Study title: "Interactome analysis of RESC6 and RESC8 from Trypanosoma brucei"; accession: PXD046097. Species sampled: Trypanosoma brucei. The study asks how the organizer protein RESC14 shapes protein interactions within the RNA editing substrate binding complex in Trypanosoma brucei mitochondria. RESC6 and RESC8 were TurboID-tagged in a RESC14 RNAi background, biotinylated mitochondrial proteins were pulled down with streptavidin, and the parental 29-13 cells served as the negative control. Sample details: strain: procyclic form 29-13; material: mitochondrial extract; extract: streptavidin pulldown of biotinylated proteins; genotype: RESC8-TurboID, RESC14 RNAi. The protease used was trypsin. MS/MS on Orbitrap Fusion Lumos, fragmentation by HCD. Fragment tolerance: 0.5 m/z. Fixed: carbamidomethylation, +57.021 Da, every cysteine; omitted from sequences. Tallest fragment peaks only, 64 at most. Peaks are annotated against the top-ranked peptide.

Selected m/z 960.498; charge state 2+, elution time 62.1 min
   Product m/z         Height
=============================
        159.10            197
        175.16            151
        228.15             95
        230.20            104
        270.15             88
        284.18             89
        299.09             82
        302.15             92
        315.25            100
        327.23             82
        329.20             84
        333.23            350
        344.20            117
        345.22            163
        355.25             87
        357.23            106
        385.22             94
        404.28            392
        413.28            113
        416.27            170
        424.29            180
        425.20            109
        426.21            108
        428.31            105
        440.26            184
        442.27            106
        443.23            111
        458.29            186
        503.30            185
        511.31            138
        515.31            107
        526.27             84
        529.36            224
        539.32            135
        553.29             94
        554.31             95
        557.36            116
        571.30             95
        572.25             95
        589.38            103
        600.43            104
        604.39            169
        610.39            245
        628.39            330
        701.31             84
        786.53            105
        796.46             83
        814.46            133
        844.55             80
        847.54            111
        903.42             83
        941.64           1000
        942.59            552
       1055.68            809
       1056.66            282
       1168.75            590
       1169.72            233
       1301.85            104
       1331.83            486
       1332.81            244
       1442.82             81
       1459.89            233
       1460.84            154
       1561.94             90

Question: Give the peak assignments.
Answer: 175.16 [y1] | 345.22 [y3] | 416.27 [y4] | 529.36 [y5] | 628.39 [y6] | 844.55 [y8] | 941.64 [y9] | 1055.68 [y10] | 1168.75 [y11] | 1331.83 [y12] | 1459.89 [y13] | 159.10 [b2] | 589.38 [b6] | 327.23 [y3-H2O] | 511.31 [y5-H2O] | 610.39 [y6-H2O] | 1442.82 [y13-NH3] | 443.23 [b5-H2O] | 571.30 [b6-H2O] | 942.59 [y9 isotope] | 1056.66 [y10 isotope] | 1169.72 [y11 isotope] | 1332.81 [y12 isotope] | 1460.84 [y13 isotope]

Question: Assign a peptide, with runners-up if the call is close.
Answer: ASNSTQYLNPSEVLAAVR
Reliability: 99%
Other contenders: none found

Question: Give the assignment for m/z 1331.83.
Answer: m/z 1331.83 is assigned as y12, that is, the last 12 residues (YLNPSEVLAAVR), charge 1+.

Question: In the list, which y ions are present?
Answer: y1, y3, y4, y5, y6, y8, y9, y10, y11, y12 and y13.

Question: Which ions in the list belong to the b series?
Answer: b2 and b6.